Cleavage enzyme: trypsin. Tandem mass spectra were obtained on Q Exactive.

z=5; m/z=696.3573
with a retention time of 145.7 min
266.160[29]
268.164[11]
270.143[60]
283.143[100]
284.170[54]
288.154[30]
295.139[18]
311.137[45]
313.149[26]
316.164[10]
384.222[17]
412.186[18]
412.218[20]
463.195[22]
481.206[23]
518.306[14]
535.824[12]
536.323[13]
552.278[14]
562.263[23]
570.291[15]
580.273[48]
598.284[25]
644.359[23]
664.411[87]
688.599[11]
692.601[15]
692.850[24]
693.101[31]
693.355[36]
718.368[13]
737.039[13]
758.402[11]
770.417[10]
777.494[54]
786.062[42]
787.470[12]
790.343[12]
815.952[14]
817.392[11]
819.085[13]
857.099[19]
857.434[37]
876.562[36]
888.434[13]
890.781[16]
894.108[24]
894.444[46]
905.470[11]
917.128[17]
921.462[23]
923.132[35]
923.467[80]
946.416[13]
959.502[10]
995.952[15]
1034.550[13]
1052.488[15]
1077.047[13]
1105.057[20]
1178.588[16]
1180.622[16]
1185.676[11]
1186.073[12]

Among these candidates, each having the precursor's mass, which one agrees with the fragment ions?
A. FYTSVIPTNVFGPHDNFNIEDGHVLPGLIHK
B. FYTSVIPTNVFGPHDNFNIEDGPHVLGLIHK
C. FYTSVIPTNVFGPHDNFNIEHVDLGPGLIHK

Option A: FYTSVIPTNVFGPHDNFNIEDGHVLPGLIHK.

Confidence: firm
Assigned peaks:
266.160 y2-H2O
268.164 internal LPG
270.143 internal TSV-H2O
283.143 a2
284.170 y2
288.154 internal TSV
295.139 internal PTN-H2O
311.137 b2
313.149 internal PTN
412.186 b3
412.218 internal PTNV
481.206 b4-H2O
518.306 internal PGLIH
535.824 y10++
536.323 y10++ isotope
570.291 a5
580.273 b5-H2O
598.284 b5
664.411 y6
693.355 b6-H2O
737.039 y20+++
777.494 y7
786.062 y21+++
819.085 y22+++
857.099 y23+++
857.434 y23+++ isotope
876.562 y8
890.781 y24+++
923.132 y25+++
923.467 y25+++ isotope
1105.057 y20++
1178.588 y21++
1185.676 y11